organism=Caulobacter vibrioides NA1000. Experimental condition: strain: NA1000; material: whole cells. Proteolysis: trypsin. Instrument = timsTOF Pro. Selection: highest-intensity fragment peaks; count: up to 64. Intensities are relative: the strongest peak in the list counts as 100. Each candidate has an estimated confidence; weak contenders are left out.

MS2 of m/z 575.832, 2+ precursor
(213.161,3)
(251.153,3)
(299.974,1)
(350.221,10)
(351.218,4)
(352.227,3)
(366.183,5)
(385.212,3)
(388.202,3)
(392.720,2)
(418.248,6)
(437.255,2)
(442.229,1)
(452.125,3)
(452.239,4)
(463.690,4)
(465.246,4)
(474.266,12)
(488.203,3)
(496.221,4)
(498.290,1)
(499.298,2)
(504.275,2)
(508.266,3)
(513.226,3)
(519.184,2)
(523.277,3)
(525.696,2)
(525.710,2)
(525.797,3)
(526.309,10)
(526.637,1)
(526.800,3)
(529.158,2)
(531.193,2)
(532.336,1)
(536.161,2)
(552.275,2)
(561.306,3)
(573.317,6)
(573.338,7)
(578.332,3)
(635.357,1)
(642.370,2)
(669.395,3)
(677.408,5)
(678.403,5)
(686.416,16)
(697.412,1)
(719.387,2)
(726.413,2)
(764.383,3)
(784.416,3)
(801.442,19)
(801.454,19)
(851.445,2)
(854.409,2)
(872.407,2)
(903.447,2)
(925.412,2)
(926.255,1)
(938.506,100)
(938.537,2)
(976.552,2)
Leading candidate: VIHDLVGIER
Reliability: 99%
Alternative assignments: none
Mods: none; Matched intensity: 61%; Backbone bonds with an ion: 7 of 9; Protein match: Glyceraldehyde 3-phosphate dehydrogenase (CCNA_03358, A0A0H3CEP3); Precursor neutral mass: 1149.649 Da; Residues whose order the peaks leave open: G7-E9
What each peak is: 938.506 is y8; 801.442 is y7; 686.416 is y6; 474.266 is y4; 526.309 is y9(2+); 350.221 is b3; 573.338 is y5; 677.408 is b6; 465.246 is b4; 213.161 is b2; 784.416 is y7-NH3; 385.212 is int. DLVG; 669.395 is y6-NH3; 251.153 is int. IH; 578.332 is b5; 392.720 is y7-NH3(2+); 437.255 is a4; 976.552 is b9